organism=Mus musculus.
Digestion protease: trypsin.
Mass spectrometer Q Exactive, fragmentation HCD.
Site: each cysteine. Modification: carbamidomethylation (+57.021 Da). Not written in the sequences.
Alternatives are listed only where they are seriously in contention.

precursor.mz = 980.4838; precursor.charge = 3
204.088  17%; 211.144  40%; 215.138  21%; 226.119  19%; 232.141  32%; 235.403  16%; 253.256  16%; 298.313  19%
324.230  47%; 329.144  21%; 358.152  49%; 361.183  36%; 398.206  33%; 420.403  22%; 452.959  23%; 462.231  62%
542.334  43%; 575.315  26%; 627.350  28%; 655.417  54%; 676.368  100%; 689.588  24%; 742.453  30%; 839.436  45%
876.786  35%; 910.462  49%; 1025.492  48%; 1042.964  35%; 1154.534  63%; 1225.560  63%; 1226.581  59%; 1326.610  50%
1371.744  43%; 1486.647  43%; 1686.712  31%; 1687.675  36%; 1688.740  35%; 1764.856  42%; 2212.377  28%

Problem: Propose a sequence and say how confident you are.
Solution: PIIFALSNPTAQAECTAEDAYTLTEGR
Match confidence: almost certain

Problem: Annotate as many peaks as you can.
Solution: y2 (232.141) | y3 (361.183) | y4 (462.231) | y5 (575.315) | y6 (676.368) | y7 (839.436) | y8 (910.462) | y9 (1025.492) | y10 (1154.534) | y11 (1225.560) | y12 (1326.610) | y13 (1486.647) | y15 (1686.712) | b2 (211.144) | b3 (324.230) | b5 (542.334) | b6 (655.417) | b7 (742.453) | internal TL (215.138) | internal QAE (329.144) | internal PTAQ (398.206)

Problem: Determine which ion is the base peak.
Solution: Ion: y6. m/z: 676.368. Corresponds to the last 6 residues (TLTEGR), charge 1+.

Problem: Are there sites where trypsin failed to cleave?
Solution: Zero.